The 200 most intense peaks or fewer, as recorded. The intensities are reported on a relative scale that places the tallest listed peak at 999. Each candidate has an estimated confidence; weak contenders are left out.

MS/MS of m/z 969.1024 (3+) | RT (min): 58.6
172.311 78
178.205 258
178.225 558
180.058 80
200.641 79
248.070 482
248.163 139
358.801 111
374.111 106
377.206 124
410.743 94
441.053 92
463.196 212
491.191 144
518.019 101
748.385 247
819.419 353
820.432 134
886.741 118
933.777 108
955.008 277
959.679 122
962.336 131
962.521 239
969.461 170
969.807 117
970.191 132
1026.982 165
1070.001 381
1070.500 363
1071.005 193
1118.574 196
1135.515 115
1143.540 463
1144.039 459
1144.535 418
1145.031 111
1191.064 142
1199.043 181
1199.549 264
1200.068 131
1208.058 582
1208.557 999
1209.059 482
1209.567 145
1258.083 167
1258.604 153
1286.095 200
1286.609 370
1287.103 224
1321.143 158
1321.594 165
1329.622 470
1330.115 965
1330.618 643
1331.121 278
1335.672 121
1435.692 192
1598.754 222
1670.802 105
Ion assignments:
248.163,y2 +TK
377.206,y3 +E
748.385,y7
819.419,y8 +A
1118.574,y10 +GK(+114.04)
1435.692,y13 +TDT
1598.754,y14 +Y
1070.001,y20^2
1143.540,y21^2 +F
1208.058,y22^2 +E
1286.095,y24^2 +GV
1329.622,y25^2 +S
886.741,y25^3
248.070,b2 +SC(+57.02)
491.191,b5 +SGV
1199.043,y22-H2O^2
374.111,b4-H2O
463.196,a5
1070.500,y20^2 iso1
1071.005,y20^2 iso2
1144.039,y21^2 iso1
1144.535,y21^2 iso2
1145.031,y21^2 iso3
1199.549,y22-H2O^2 iso1
1208.557,y22^2 iso1
1209.059,y22^2 iso2
1209.567,y22^2 iso3
1330.115,y25^2 iso1
1330.618,y25^2 iso2
1331.121,y25^2 iso3
Hits:
1. SC(+57.02)SGVEFSTSGHAYTDTGK(+114.04)ASGNLETK, 90%
Modifications: carbamidomethylation on C2 and a diglycine remnant of ubiquitin on K19
Precursor error: +0.7 ppm
Bonds covered: 12 of 26
Neutral mass: 2904.285 Da
Order not shown by the fragments: S1-C2, G4-V5, S8-A13, T15-T17, G18-K19, S21-L24, T26-K27

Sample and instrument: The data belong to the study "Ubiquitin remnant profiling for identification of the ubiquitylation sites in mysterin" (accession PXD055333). This one is from Homo sapiens. The sample: strain: HEK293T; material: cells; genotype: mysterin RING finger mutant (H4014N) overexpression; extract: K-ε-GG ubiquitin remnant peptide enrichment. enzyme=trypsin. Fragmentation by HCD; spectra measured on Orbitrap Fusion Lumos.